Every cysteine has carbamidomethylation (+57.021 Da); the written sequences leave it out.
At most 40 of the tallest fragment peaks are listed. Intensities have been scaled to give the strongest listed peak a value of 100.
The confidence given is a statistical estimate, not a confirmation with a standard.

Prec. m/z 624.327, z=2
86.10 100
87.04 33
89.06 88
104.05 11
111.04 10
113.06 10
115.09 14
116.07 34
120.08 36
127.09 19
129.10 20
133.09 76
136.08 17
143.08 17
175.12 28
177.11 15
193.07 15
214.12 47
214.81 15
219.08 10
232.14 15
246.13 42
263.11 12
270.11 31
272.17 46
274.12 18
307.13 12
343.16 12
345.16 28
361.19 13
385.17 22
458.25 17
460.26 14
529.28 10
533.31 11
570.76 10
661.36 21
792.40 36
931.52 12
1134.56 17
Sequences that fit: {"IGN[Deamidated]GLMQTTVGR": "confident"}
Modified residues: deamidation on N3 | Share of listed intensity explained: 25% | From protein: DNA-directed RNA polymerase subunit beta' (rpoC, A0A0S4KU45) | Protein's organism: Candidatus Nitrospira | Stretches of unproven order: G2-G4, T8-V10
Fragment ions: 86.10: immonium L/I; 104.05: immonium M; 175.12: y1; 232.14: y2; 343.16: b4; 533.31: y5; 661.36: y6; 792.40: y7; 1134.56: y11

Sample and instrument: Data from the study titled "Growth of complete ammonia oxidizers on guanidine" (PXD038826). Source species: Candidatus Nitrospira inopinata. The peptides result from digestion with trypsin. MS instrument: Q Exactive HF | fragmentation: HCD.